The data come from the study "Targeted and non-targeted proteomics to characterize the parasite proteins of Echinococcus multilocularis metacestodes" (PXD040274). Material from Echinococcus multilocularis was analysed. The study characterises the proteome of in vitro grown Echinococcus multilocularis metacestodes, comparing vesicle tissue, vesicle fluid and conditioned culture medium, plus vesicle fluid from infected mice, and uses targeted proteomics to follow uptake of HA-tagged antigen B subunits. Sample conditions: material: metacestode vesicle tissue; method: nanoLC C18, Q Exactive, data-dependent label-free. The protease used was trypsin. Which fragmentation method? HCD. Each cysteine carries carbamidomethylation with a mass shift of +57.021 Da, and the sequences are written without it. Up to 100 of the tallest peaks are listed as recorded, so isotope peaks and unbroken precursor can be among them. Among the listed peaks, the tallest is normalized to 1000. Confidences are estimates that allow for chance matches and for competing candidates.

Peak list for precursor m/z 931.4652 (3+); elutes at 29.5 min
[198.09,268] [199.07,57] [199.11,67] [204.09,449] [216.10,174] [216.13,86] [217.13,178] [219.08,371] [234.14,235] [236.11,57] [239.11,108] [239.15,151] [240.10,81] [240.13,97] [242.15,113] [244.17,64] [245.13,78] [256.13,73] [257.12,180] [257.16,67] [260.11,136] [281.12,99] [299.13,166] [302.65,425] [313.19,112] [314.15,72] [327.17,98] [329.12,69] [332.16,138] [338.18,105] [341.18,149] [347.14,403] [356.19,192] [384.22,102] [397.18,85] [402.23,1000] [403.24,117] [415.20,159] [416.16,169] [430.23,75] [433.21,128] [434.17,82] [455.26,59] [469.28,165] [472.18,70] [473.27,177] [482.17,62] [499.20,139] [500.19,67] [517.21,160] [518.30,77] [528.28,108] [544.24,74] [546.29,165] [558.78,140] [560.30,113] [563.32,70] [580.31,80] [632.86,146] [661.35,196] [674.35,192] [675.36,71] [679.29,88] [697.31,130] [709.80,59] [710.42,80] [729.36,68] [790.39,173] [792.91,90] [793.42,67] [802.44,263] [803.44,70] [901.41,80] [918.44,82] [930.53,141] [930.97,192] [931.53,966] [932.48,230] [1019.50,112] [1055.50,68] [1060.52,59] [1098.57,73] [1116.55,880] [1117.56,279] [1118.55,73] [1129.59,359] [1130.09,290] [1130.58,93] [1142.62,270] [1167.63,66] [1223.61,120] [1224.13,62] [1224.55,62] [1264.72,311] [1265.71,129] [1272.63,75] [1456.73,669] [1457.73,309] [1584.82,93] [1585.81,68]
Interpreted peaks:
ion	m/z
internal QS-H2O	198.09
internal TP	199.11
internal QS	216.10
y2-H2O	216.13
internal PF-CO	217.13
b2	219.08
y2	234.14
internal APA	240.13
internal LQ	242.15
internal PF	245.13
internal SAP	256.13
internal QK	257.16
internal MQ	260.11
internal KPS	313.19
internal PFS-H2O	314.15
internal PTQ	327.17
b3-H2O	329.12
internal PFS	332.16
internal PSGV	341.18
b3	347.14
y4-H2O	384.22
y4	402.23
y4+i	403.24
b4-H2O	416.16
internal STLQ	430.23
internal STPF	433.21
b4	434.17
y5-H2O	455.26
y5	473.27
b5-H2O	517.21
internal PFSTL	546.29
y11(2+)	558.78
y6	560.30
y7	661.35
internal PFSTLQ	674.35
y8	790.39
y16(2+)	792.91
y16(2+)+i	793.42
y9-NH3	901.41
y9	918.44
y10	1019.50
y11	1116.55
y11+i	1117.56
y22(2+)	1129.59
y22(2+)+i	1130.09
y24(2+)	1223.61
y24(2+)+i	1224.13
y13	1272.63
y15	1456.73
y15+i	1457.73
y16	1584.82
Possible sequences:
1. SMQSTPFSTLQKPSGVPTQETSAPASK - 99%
Modified residues: none; Molecular formula: C119H194N32O43S; Error: +1.4 ppm; From protein: Expressed conserved protein (EmuJ_000124000, A0A087VZ83); Neutral mass: 2791.374 Da